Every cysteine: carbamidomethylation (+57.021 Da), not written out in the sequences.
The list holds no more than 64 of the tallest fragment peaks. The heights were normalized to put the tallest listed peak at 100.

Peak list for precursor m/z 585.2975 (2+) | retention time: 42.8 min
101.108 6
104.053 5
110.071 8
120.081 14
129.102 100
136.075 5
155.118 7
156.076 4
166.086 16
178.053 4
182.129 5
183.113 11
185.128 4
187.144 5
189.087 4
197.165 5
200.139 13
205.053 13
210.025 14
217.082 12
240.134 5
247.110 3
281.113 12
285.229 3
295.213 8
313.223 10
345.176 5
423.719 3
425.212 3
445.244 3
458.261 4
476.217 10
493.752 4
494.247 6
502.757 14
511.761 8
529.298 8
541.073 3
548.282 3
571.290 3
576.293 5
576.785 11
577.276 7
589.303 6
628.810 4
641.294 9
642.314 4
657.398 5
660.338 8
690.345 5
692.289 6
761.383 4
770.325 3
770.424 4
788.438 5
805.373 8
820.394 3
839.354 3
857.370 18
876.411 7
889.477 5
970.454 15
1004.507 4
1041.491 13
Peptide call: KAISEKMTDF (almost certain)
Modified residues: none
Calculated monoisotopic mass: 1168.5798 Da
Error: +0.5 ppm
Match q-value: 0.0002
Source protein: Reticulon-3 (RTN3, O95197)
Position in protein: 675-684
Neutral mass: 1168.580 Da
Fragment ions: {"a1": 101.11, "imm(M)": 104.05, "imm(F)": 120.08, "y1": 166.09, "b2-H2O": 182.13, "b2-NH3": 183.11, "internal-AI": 185.13, "internal-SE-CO": 189.09, "b2": 200.14, "internal-SE": 217.08, "y2": 281.11, "a3": 285.23, "b3-H2O": 295.21, "b3": 313.22, "internal-SEK": 345.18, "b8++": 445.24, "internal-ISEK": 458.26, "internal-SEKM": 476.22, "b9-H2O++": 493.75, "b9-NH3++": 494.25, "b9++": 502.76, "b5": 529.30, "precursor-H2O++": 576.29, "precursor-NH3++": 576.79, "y5": 641.29, "b6": 657.40, "b7-H2O": 770.42, "b7": 788.44, "y7-H2O": 839.35, "y7": 857.37, "b8": 889.48, "y8": 970.45, "b9": 1004.51, "y9": 1041.49}

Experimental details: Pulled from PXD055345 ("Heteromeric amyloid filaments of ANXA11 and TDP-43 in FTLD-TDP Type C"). Biological source: Homo sapiens. Sample details: material: prefrontal cortex, sarkosyl-insoluble filament extract; clinical group: FTLD-TDP type C; extract: sarkosyl-insoluble, chymotrypsin digest; fraction: 2. Cleaved with chymotrypsin. Measured on Q Exactive Plus (HCD).